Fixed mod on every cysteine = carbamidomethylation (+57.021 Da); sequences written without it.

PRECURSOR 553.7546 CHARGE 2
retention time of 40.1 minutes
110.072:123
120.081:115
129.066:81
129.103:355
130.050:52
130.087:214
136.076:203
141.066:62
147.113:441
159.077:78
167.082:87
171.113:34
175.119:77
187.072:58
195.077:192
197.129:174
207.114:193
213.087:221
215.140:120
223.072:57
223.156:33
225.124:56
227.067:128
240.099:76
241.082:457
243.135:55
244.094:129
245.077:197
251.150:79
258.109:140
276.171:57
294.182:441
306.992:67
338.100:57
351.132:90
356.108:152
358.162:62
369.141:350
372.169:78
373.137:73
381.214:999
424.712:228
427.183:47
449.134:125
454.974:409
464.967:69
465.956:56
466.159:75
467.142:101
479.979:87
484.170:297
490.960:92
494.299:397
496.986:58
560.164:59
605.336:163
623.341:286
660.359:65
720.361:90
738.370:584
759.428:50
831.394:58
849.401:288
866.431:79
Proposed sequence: [-17.0265]-QEQDELSFK (confidence 0.99)
Modified residues: cyclisation to pyroglutamate on the N-terminus; Chemical formula: C48H71N11O19; Theoretical neutral mass: 1105.4928 Da; Mass error: +1.7 ppm; Intensity explained: 71%; Protein match: Protein kinase C and casein kinase substrate in neurons protein 1 (PACSIN1, Q9BY11); Position in protein: 399-407; Protein's organism: Homo sapiens
Ion assignments:
120.081	Imm-F
129.103	y1-H2O
130.087	y1-NH3
147.113	y1
213.087	a2
215.140	EL-CO internal
223.072	b2-H2O
225.124	EL-H2O internal
227.067	DE-H2O internal
240.099	EQ-H2O internal
241.082	b2
243.135	EL internal
244.094	QD internal
245.077	DE internal
258.109	EQ internal
276.171	y2-H2O
294.182	y2
351.132	b3-H2O
358.162	DEL internal
369.141	b3
373.137	EQD internal
381.214	y3
424.712	y7-H2O++
466.159	b4-H2O
467.142	b4-NH3
484.170	b4
494.299	y4
605.336	y5-H2O
623.341	y5
720.361	y6-H2O
738.370	y6
849.401	y7-NH3
866.431	y7

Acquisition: Sample: Homo sapiens. Tandem mass spectra were obtained by HCD.